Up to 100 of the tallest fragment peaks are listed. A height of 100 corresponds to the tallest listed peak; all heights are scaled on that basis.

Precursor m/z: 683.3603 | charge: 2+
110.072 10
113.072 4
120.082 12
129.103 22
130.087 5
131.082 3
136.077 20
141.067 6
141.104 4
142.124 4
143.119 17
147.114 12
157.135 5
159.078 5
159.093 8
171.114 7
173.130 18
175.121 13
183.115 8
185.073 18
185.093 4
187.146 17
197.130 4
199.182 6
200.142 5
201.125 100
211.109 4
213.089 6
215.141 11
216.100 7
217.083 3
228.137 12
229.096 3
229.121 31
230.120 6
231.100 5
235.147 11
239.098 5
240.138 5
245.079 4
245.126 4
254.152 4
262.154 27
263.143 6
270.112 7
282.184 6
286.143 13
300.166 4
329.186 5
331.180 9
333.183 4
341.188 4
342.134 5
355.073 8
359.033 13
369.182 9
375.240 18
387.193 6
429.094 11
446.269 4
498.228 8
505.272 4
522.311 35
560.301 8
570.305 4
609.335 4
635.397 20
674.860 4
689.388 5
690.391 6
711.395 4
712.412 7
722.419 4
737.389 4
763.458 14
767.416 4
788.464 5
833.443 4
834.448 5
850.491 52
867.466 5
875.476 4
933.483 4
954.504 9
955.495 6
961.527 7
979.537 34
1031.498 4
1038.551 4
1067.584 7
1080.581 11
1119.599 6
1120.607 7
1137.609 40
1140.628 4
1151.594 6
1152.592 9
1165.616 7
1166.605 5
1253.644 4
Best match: DLGTESQIFISR, probability 99%
Modifications: none
Elemental formula: C59H96N16O21
Precursor mass error: +9.1 ppm
Bond coverage: 10 of 11
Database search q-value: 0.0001
Protein: Rab GDP dissociation inhibitor beta (GDI2, P50395)
Protein positions: 391-402
Species: Homo sapiens
Neutral mass: 1364.706 Da
Residues the ladder does not order: D1-L2
Peak identities: 120.082 -> imm F, 131.082 -> internal-GT-CO, 141.067 -> internal-GT-H2O, 143.119 -> internal-LG-CO, 159.078 -> internal-GT, 171.114 -> internal-LG, 175.121 -> y1+, 201.125 -> a2+, 211.109 -> b2-H2O+, 213.089 -> internal-TE-H2O, 216.100 -> internal-SQ, 217.083 -> internal-ES, 229.121 -> b2+, 231.100 -> internal-TE, 245.126 -> y2-NH3+, 262.154 -> y2+, 286.143 -> b3+, 329.186 -> internal-SQI, 369.182 -> b4-H2O+, 375.240 -> y3+, 387.193 -> b4+, 498.228 -> b5-H2O+, 522.311 -> y4+, 560.301 -> y10-H2O++, 635.397 -> y5+, 674.860 -> precursor-NH3++, 763.458 -> y6+, 850.491 -> y7+, 961.527 -> y8-H2O+, 979.537 -> y8+, 1080.581 -> y9+, 1119.599 -> y10-H2O+, 1120.607 -> y10-H2O+ isotope, 1137.609 -> y10+
Probable co-eluting peptide: TVDNFVALATGEK, charge 2, m/z 682.86; its peaks: 147.114 -> y1+, 333.183 -> y3+, 505.272 -> y5+, 689.388 -> y7+, 788.464 -> y8+

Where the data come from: Taxonomy: Homo sapiens. Conditions of this sample: strain: A375; material: cell lysate; treatment: RNA pulldown bait PURPL RNA; extract: RNA pulldown, in-gel trypsin digest. Proteolytic enzyme: trypsin. Spectra were acquired by HCD fragmentation; the instrument was Orbitrap Fusion.